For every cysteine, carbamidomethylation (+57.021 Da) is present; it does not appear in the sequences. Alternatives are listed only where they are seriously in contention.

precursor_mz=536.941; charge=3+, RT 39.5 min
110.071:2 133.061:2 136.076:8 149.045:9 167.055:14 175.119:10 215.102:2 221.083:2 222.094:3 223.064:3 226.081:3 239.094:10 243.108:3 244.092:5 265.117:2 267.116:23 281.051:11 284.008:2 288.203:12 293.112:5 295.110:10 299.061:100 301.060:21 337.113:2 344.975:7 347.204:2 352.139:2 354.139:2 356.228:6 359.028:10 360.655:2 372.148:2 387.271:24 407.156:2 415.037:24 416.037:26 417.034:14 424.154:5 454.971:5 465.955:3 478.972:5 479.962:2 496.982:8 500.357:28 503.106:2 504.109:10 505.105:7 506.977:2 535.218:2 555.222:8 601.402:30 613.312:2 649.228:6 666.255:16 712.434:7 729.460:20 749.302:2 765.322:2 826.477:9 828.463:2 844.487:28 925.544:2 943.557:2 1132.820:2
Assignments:
175.119 → y1+ +R
288.203 → y2+ +I
387.271 → y3+ +V
500.357 → y4+ +L
601.402 → y5+ +T
729.460 → y6+ +Q
844.487 → y7+ +N[Deamidated]
943.557 → y8+ +V
295.110 → b2+ +MY
424.154 → b3+ +E
666.255 → b5+ +NQ
765.322 → b6+ +V
712.434 → y6-NH3+
356.228 → y6-H2O++
826.477 → y7-H2O+
925.544 → y8-H2O+
649.228 → b5-NH3+
267.116 → a2+
215.102 → internal-VN[Deamidated]
226.081 → internal-EN-H2O
243.108 → internal-NQ
244.092 → internal-EN
265.117 → internal-YE-CO
293.112 → internal-YE
354.139 → internal-ENQ-H2O
372.148 → internal-ENQ
407.156 → internal-YEN
535.218 → internal-YENQ
136.076 → Y immonium
ID: MYENQVN[Deamidated]QTLVIR (98%)
Calculated mass: 1607.7977 Da; Backbone bonds with an ion: 10 of 12; Stretches of unproven order: M1-Y2, N4-Q5

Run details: The sample originates from Homo sapiens. Enzyme: trypsin. Fragmentation used: HCD.